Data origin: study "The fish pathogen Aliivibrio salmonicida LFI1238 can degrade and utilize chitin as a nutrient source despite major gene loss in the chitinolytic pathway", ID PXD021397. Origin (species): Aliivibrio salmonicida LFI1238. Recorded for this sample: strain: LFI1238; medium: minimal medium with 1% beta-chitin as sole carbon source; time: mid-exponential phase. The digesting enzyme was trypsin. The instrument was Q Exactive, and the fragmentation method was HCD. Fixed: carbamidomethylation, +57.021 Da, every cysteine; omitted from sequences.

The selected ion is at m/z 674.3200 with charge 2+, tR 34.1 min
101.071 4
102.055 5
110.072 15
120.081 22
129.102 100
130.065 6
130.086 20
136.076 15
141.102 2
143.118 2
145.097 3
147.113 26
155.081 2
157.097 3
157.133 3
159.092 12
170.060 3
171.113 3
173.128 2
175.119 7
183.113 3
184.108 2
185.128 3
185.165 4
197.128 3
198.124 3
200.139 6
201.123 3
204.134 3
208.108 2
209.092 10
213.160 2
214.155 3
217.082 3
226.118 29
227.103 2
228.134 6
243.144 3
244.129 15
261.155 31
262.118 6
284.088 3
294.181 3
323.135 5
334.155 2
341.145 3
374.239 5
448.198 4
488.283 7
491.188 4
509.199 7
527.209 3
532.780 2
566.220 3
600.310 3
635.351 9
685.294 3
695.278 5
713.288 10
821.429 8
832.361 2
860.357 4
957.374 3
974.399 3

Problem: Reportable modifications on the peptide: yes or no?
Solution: Yes: cyclisation to pyroglutamate on the N-terminus.

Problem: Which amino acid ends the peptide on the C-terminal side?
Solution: Lysine (K).

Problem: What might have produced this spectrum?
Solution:
- (pyro)-QGDDKWFNINK (99%)

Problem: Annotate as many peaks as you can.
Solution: 129.102 [y1-H2O], 261.155 [y2], 147.113 [y1], 120.081 [imm. F], 130.086 [y1-NH3], 244.129 [y2-NH3], 159.092 [imm. W], 713.288 [b6], 635.351 [y5], 821.429 [y6], 509.199 [b5-H2O], 488.283 [y4], 374.239 [y3], 695.278 [b6-H2O], 101.071 [imm. Q], 860.357 [b7], 448.198 [int WFN], 243.144 [y2-H2O], 685.294 [a6], 974.399 [b8], 284.088 [b3], 527.209 [b5], 957.374 [b8-NH3], 832.361 [a7], 532.780 [y8^2]

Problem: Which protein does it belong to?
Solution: General L-amino acid-binding periplasmic protein (aapJ, B6EHS9), residues 235 to 245.

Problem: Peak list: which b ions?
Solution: b3, b5, b6, b7 and b8.

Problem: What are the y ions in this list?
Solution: y1, y2, y3, y4, y5, y6 and y8.

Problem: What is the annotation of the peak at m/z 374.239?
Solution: The ion y3 accounts for m/z 374.239: the last 3 residues (INK), charge 1+.